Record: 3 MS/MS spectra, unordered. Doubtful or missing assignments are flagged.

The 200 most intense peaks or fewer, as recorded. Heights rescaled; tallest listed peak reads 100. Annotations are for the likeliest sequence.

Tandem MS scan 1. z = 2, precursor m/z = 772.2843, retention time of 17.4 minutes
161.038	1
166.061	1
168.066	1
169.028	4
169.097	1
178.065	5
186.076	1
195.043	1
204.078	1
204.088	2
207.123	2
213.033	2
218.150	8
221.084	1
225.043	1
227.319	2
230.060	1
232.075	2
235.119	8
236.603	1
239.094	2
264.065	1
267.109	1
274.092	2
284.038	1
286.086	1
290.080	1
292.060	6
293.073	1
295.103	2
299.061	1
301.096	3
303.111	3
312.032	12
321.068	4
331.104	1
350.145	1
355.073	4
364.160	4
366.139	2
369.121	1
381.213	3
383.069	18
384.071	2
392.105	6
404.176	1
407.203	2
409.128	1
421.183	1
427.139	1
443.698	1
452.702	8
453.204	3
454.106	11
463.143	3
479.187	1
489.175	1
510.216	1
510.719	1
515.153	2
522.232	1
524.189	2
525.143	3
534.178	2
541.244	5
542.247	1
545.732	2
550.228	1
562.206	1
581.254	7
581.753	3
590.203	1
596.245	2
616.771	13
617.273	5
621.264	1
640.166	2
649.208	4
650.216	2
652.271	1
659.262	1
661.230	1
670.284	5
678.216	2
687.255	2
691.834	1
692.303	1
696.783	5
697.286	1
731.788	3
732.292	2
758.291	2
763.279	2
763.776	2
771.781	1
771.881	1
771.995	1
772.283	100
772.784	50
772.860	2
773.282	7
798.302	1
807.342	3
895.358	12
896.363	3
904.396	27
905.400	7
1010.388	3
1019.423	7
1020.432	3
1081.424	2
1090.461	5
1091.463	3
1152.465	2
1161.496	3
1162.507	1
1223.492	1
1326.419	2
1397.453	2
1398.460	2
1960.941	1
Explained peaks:
m/z 207.123: int PH-CO
m/z 218.150: y2
m/z 235.119: int PH
m/z 267.109: int HE
m/z 284.038: a2
m/z 290.080: int EC(cam)
m/z 312.032: b2
m/z 350.145: int DPH
m/z 355.073: a3
m/z 364.160: int PHE
m/z 381.213: y3
m/z 383.069: b3
m/z 384.071: b3+i
m/z 404.176: y6(2+)
m/z 409.128: int HEC(cam)-H2O
m/z 421.183: int ADPH
m/z 427.139: int HEC(cam)
m/z 443.698: y7-H2O(2+)
m/z 452.702: y7(2+)
m/z 453.204: y7(2+)+i
m/z 454.106: b4
m/z 479.187: int DPHE
m/z 510.216: y8(2+)
m/z 510.719: y8(2+)+i
m/z 524.189: int PHEC(cam)
m/z 525.143: b5
m/z 541.244: y4
m/z 542.247: y4+i
m/z 545.732: y9(2+)
m/z 581.254: y10(2+)
m/z 581.753: y10(2+)+i
m/z 590.203: int HEC(cam)Y
m/z 616.771: y11(2+)
m/z 617.273: y11(2+)+i
m/z 640.166: b6
m/z 652.271: y5-H2O
m/z 670.284: y5
m/z 687.255: int PHEC(cam)Y
m/z 758.291: int PHEC(cam)YA
m/z 763.279: parent-H2O(2+)
m/z 763.776: parent-H2O(2+)+i
m/z 772.283: parent(2+)
m/z 772.784: parent(2+)+i
m/z 773.282: parent(2+)+2i
m/z 807.342: y6
m/z 904.396: y7
m/z 905.400: y7+i
m/z 1019.423: y8
m/z 1020.432: y8+i
m/z 1090.461: y9
m/z 1091.463: y9+i
m/z 1161.496: y10
m/z 1162.507: y10+i
m/z 1326.419: b11
m/z 1397.453: b12
m/z 1398.460: b12+i
Top candidate: C(cam)C(triox)AAADPHEC(cam)YAK - 0.90

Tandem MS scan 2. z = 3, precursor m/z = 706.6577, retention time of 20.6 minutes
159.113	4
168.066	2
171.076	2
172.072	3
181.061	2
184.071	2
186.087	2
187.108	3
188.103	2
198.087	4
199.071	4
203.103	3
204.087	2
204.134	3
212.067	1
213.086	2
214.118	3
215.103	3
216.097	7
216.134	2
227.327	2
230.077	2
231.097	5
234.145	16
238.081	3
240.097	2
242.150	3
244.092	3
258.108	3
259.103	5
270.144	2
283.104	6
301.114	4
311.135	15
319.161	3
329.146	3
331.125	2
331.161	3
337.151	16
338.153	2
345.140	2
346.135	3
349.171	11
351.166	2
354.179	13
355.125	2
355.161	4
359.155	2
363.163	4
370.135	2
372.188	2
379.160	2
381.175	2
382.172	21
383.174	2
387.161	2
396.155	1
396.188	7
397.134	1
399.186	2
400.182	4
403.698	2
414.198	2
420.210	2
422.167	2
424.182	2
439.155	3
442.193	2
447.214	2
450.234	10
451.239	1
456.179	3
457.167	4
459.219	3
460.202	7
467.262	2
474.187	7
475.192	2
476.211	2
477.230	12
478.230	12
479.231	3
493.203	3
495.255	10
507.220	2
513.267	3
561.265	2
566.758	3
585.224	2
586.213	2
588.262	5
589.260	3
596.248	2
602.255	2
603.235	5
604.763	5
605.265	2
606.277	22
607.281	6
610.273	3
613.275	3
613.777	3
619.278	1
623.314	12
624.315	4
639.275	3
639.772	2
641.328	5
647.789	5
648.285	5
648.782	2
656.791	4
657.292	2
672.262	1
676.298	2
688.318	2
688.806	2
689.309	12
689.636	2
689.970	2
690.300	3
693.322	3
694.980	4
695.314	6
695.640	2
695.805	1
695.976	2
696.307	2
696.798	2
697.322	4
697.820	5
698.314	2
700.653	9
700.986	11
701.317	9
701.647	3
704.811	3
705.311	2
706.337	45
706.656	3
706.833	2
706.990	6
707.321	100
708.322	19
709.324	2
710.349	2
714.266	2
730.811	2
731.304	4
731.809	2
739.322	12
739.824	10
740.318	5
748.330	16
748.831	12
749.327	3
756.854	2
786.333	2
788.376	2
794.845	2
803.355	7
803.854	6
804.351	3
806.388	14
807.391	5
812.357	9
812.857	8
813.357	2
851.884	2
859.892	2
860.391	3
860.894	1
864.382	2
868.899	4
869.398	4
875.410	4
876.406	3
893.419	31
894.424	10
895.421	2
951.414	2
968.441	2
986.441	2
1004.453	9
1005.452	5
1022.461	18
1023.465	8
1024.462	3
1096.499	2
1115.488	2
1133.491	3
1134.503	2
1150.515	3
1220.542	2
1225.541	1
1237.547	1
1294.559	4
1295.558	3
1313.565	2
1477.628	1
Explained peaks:
m/z 172.072: int GN
m/z 186.087: int NA
m/z 187.108: a2
m/z 188.103: int SQ-CO
m/z 198.087: int QS(-h2o)
m/z 203.103: int TE-CO
m/z 213.086: int TE-H2O
m/z 215.103: b2
m/z 216.097: int SQ
m/z 216.134: y2-H2O
m/z 230.077: int DN
m/z 231.097: int TE
m/z 234.145: y2
m/z 240.097: int QE-H2O
m/z 242.150: int LQ
m/z 244.092: int QD
m/z 258.108: int QE
m/z 259.103: int GNS
m/z 301.114: int DNA
m/z 311.135: b3-H2O
m/z 329.146: b3
m/z 331.125: int QDS
m/z 331.161: y3-H2O
m/z 345.140: int SQE
m/z 349.171: y3
m/z 359.155: int TEQ
m/z 372.188: a4
m/z 382.172: b4-H2O
m/z 383.174: b4-H2O+i
m/z 387.161: int GNSQ
m/z 400.182: b4
m/z 403.698: y7(2+)
m/z 414.198: int DNAL
m/z 447.214: y8(2+)
m/z 459.219: y4-H2O
m/z 460.202: y4-NH3
m/z 477.230: y4
m/z 495.255: b5-H2O
m/z 513.267: b5
m/z 566.758: y10-H2O(2+)
m/z 588.262: y5-H2O
m/z 589.260: y5-H2O+i
m/z 606.277: y5
m/z 607.281: y5+i
m/z 610.273: y11-H2O(2+)
m/z 619.278: y11(2+)
m/z 623.314: b6-H2O
m/z 624.315: b6-H2O+i
m/z 641.328: b6
m/z 676.298: y12(2+)
m/z 689.309: y6-H2O
m/z 693.322: b7-NH3
m/z 695.805: y13-H2O(2+)
m/z 696.307: y13-H2O(2+)+i
m/z 700.653: parent-H2O(3+)
m/z 700.986: parent-H2O(3+)+i
m/z 701.317: parent-H2O(3+)+2i
m/z 701.647: parent-H2O(3+)+3i
m/z 704.811: y13(2+)
m/z 705.311: y13(2+)+i
m/z 706.656: parent(3+)
m/z 706.990: parent(3+)+i
m/z 710.349: b7
m/z 730.811: y14-NH3(2+)
m/z 739.322: y14(2+)
m/z 739.824: y14(2+)+i
m/z 788.376: y7-H2O
m/z 794.845: y15-NH3(2+)
m/z 803.355: y15(2+)
m/z 803.854: y15(2+)+i
m/z 804.351: y15(2+)+2i
m/z 806.388: y7
m/z 807.391: y7+i
m/z 859.892: y16(2+)
m/z 860.391: y16(2+)+i
m/z 860.894: y16(2+)+2i
m/z 864.382: b9-NH3
m/z 875.410: y8-H2O
m/z 876.406: y8-H2O+i
m/z 893.419: y8
m/z 894.424: y8+i
m/z 895.421: y8+2i
m/z 951.414: b10-NH3
m/z 968.441: b10
m/z 1004.453: y9-H2O
m/z 1005.452: y9-H2O+i
m/z 1022.461: y9
m/z 1023.465: y9+i
m/z 1024.462: y9+2i
m/z 1096.499: b11
m/z 1133.491: y10-NH3
m/z 1134.503: y10-NH3+i
m/z 1150.515: y10
m/z 1225.541: b12
m/z 1237.547: y11
m/z 1294.559: b13-H2O
m/z 1295.558: b13-H2O+i
m/z 1477.628: y14
Top candidate: VDNALQS(-h2o)GNSQESVTEQDSK - 0.55; else VD(-h2o)NALQSGNSQESVTEQDSK - 0.15; else VDNALQSGNS(-h2o)QESVTEQDSK - 0.10

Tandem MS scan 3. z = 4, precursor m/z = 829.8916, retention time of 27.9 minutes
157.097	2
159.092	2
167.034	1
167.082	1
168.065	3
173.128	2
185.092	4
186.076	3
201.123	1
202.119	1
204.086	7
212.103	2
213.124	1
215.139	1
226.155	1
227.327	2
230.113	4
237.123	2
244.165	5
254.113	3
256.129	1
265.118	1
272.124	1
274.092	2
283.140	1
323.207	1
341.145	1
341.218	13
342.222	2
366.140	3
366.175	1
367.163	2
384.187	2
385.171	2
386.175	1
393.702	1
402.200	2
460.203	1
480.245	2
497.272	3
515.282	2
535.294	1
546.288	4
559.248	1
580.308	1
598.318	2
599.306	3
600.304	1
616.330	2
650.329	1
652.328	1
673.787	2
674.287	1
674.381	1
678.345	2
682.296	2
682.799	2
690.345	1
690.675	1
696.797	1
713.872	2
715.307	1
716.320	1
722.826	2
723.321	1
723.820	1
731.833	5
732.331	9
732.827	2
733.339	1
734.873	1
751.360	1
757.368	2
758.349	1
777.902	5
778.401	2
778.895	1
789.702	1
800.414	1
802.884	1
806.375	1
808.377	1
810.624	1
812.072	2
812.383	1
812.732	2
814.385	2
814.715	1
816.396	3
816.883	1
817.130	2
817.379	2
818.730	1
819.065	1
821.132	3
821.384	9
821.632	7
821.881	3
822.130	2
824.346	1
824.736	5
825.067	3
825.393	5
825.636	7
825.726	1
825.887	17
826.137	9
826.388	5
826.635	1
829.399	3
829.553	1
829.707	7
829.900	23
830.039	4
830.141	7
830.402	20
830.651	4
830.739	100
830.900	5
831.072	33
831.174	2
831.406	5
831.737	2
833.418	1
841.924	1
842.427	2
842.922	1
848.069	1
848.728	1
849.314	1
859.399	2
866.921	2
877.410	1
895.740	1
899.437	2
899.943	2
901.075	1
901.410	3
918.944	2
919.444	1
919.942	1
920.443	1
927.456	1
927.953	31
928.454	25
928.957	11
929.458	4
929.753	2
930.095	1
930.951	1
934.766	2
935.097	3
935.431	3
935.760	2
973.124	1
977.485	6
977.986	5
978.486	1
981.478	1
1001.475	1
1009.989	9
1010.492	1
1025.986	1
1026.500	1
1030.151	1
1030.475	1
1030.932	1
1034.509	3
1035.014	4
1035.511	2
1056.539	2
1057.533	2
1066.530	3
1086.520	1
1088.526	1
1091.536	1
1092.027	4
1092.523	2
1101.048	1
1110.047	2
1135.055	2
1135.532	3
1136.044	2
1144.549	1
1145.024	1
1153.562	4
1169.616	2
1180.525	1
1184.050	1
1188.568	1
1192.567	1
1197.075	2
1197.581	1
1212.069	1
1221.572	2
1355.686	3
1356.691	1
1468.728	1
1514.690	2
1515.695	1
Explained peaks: no ion series assigned
Top candidate: unidentified

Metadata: The sample: material: plasma. The sample was digested using trypsin. Precursors were fragmented using HCD.